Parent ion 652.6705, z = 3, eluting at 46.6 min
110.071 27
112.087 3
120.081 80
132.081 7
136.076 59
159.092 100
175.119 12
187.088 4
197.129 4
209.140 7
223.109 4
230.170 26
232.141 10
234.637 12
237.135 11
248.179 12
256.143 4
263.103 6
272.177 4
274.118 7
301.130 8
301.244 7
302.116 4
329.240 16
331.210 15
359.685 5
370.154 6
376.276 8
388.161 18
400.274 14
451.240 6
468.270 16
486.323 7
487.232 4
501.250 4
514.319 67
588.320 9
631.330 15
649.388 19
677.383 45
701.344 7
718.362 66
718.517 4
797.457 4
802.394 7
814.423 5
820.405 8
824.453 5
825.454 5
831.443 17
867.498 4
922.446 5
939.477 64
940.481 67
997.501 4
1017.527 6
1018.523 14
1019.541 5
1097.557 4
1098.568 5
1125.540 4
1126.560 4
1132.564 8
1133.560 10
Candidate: [+229.1629]-VANYFDWISYHVGR (prob. 99%)
Chemical formula: C90[13C]4H131N22[15N]O23 | Theoretical neutral mass: 1954.9893 Da | Protein match: Complement factor I (CFI, P05156) | Neutral mass: 1954.990 Da | Residues the ladder does not order: none
Peak annotations: [(159.092, "imm W"), (120.081, "imm F"), (514.319, "b3"), (940.481, "b6 13C"), (718.362, "y6"), (939.477, "b6"), (136.076, "imm Y"), (677.383, "b4"), (110.071, "imm H"), (230.170, "intact tag"), (649.388, "a4"), (388.161, "int SYH"), (831.443, "y7"), (468.270, "y4"), (329.240, "b1"), (631.330, "y5"), (331.210, "y3"), (400.274, "b2"), (175.119, "y1"), (234.637, "y4 2+"), (237.135, "int HV"), (232.141, "y2"), (1133.560, "y9 13C"), (301.130, "int YH"), (1132.564, "y9"), (701.344, "y6-NH3"), (301.244, "a1"), (274.118, "int DW-CO"), (209.140, "int HV-CO"), (486.323, "a3"), (451.240, "y4-NH3"), (263.103, "int FD"), (370.154, "int SYH-H2O"), (1017.527, "y8"), (825.454, "b5 13C"), (824.453, "b5"), (922.446, "b6-NH3"), (814.423, "y7-NH3"), (359.685, "y6 2+"), (487.232, "int SYHV"), (302.116, "int DW"), (501.250, "int ISYH"), (112.087, "imm R-NH3")]

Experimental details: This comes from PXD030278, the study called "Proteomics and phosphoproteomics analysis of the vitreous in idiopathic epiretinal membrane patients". Species: Homo sapiens. Conditions of this sample: material: vitreous humor. Enzymatic digestion was performed using trypsin. Acquired on Orbitrap Exploris 480 with HCD.